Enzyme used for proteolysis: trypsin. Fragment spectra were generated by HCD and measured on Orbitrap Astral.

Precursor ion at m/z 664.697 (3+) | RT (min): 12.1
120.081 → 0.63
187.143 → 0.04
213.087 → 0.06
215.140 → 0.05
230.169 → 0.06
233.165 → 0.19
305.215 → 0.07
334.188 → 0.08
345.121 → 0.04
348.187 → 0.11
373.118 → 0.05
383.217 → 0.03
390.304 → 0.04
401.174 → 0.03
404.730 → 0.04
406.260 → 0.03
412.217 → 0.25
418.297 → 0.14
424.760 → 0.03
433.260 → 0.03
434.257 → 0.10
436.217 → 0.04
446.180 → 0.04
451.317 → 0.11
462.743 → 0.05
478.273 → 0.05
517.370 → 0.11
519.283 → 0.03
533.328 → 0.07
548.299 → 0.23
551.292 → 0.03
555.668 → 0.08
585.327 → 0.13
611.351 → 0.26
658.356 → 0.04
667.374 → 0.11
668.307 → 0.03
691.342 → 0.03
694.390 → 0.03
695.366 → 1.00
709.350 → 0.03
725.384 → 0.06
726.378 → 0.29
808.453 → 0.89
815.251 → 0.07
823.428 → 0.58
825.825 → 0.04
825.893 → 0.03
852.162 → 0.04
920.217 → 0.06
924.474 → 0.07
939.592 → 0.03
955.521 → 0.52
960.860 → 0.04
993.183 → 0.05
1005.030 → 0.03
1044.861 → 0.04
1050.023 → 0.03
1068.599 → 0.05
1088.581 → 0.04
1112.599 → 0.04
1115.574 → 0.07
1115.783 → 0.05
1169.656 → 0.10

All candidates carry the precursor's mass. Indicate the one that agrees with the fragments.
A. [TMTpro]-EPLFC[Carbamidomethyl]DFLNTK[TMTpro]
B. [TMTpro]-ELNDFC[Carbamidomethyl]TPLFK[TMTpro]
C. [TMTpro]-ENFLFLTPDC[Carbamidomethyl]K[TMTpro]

Answer: C, [TMTpro]-ENFLFLTPDC[Carbamidomethyl]K[TMTpro]. Tally of matched b and y ions: 2 for A, 2 for B and 15 for C.

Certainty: secure, 99%
Ion assignments: y1 at 451.317 | y2 at 611.351 | y3 at 726.378 | y4 at 823.428 | y4 2+ at 412.217 | y5 at 924.474 | y5 2+ at 462.743 | y6 2+ at 519.283 | b1 at 434.257 | b2 at 548.299 | b3 at 695.366 | b4 at 808.453 | b5 at 955.521 | b6 at 1068.599 | b7 at 1169.656 | y3-NH3 at 709.350 | a1 at 406.260 | a3 at 667.374 | internal-LT-CO at 187.143 | internal-PD at 213.087 | internal-LT at 215.140 | internal-PDC[Carbamidomethyl] at 373.118 | imm. F at 120.081 | cleaved tag at 305.215